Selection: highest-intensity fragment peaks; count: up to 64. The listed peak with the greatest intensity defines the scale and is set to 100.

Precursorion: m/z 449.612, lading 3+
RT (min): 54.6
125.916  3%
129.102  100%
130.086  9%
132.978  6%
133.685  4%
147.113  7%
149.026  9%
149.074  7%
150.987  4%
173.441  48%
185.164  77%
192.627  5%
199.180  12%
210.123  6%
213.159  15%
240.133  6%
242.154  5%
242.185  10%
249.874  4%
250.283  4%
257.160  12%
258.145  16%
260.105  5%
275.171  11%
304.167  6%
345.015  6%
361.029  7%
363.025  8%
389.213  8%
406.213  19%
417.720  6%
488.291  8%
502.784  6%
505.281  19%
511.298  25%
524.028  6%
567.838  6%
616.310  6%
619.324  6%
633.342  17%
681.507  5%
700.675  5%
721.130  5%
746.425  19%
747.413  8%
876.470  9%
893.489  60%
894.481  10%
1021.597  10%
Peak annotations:
147.113  y_1
275.171  y_2
406.213  y_3
505.281  y_4
633.342  y_5
746.425  y_6
893.489  y_7
1021.597  y_8
511.298  y_8++
567.838  y_9++
213.159  b_2
129.102  y_1-H2O
130.086  y_1-NH3
257.160  y_2-H2O
258.145  y_2-NH3
616.310  y_5-NH3
876.470  y_7-NH3
502.784  y_8-NH3++
185.164  a_2
242.185  internal-IK
260.105  internal-MQ
488.291  internal-FLQV
Shortlist:
#1 VIIKFLQVMQK, probability 99%
Modified residues: none; Molecular formula: C64H111N15O14S; Calculated monoisotopic mass: 1345.8156 Da; Share of listed intensity explained: 69%; Cleavages seen: 9 of 10; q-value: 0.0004; Measured neutral mass: 1345.814 Da

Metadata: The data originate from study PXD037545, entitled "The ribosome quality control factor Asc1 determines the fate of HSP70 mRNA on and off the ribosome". The sample material stems from Saccharomyces cerevisiae. Sample details: strain: BY4741; material: cell lysate; genotype: Asc1-3xFLAG tagged; treatment: heat shock 42°C; time: 1 h; medium: YPD; extract: anti-FLAG immunoprecipitation. The protein sample was treated with trypsin for digestion. Data acquired on Orbitrap Fusion.